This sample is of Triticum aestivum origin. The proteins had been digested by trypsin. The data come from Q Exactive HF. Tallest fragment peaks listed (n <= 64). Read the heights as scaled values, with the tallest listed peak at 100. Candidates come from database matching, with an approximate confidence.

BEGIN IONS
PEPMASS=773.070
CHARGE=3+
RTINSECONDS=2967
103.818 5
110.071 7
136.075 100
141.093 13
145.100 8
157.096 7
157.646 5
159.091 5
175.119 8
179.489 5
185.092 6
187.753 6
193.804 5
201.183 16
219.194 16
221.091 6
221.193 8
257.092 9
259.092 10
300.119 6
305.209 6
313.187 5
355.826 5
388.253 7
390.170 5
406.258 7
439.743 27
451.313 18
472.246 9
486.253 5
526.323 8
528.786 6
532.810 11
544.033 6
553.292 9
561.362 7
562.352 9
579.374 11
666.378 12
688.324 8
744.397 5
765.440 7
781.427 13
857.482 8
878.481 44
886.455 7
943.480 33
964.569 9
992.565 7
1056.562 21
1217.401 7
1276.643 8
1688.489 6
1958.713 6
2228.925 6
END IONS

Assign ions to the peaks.
y1 at 451.31, y2 at 579.37, y4 at 781.43, y5 at 878.48, y5^2 at 439.74, b1 at 406.26, b2 at 553.29, b3 at 666.38, b5 at 886.46, b6 at 943.48, b7 at 1056.56, b9 at 1276.64, y2-H2O at 561.36, y2-NH3 at 562.35, b4-CH4SO at 765.44, b7-CH4SO at 992.57, internal-PS-CO at 157.10, internal-PS at 185.09, internal-YG at 221.09, internal-PSD at 300.12, imm(Y) at 136.08, intact tag at 305.21

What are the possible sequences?
[+304.2054]-TM[+15.9949]LYGGIYGYPSDQK[+304.2054] (prob. 99%)

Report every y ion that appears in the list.
y1, y2, y4 and y5.

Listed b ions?
b1, b2, b3, b5, b6, b7 and b9.